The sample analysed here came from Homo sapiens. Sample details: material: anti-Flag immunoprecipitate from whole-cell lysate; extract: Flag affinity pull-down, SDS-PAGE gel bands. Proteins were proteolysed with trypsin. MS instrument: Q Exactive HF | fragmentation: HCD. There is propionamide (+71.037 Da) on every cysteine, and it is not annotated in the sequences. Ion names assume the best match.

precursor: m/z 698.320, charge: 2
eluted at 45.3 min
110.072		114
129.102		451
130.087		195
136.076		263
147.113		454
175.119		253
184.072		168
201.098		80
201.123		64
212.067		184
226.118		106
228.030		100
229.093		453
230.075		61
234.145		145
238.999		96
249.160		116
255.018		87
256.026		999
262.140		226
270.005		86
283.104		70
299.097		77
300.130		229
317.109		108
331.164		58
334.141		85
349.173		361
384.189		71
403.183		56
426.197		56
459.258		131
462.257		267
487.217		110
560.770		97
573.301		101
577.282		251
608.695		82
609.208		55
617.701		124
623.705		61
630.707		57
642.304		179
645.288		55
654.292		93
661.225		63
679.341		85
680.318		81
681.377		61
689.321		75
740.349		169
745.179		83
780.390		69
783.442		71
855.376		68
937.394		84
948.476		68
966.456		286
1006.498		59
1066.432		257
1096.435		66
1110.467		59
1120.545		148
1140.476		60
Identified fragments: none
Assignment: unassigned
Precursor neutral mass: 1394.625 Da